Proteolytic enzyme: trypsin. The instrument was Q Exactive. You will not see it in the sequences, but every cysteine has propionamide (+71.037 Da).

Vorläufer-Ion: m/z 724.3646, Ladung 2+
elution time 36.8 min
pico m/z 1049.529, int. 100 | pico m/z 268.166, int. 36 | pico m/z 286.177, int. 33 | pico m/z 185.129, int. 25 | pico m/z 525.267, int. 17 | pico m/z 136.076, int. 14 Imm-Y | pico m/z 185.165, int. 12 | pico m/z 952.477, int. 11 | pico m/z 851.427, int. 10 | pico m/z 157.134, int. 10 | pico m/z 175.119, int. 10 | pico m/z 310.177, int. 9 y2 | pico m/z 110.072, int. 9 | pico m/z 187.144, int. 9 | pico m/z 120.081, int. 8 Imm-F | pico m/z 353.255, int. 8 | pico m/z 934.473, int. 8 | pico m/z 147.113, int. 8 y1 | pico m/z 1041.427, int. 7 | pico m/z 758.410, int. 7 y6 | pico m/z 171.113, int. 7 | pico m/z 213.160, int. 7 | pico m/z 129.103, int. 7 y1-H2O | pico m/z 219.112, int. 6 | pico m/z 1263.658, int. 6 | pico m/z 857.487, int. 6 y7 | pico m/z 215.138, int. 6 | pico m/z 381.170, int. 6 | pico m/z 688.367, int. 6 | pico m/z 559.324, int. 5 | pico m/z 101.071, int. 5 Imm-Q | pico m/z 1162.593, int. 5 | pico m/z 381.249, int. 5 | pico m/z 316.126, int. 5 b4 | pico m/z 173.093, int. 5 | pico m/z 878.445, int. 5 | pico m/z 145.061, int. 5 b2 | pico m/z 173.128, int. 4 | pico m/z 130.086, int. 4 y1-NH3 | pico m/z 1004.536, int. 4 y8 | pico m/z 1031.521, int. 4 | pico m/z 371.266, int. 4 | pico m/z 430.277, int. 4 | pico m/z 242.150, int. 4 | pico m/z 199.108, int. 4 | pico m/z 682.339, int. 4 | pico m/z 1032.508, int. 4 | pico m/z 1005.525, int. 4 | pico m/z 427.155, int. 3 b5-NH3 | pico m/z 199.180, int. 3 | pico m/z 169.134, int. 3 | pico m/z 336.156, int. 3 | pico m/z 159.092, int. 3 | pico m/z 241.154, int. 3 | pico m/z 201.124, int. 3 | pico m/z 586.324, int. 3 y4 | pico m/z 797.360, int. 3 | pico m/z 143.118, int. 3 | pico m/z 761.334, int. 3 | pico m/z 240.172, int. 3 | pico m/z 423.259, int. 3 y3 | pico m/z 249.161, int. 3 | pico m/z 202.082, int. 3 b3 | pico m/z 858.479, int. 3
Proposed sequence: SGGNQFVTAYIYK (high, 99%)
Precursor mass error: +0.2 ppm
Share of listed intensity explained: 18%
Specificity: one end was not made by the enzyme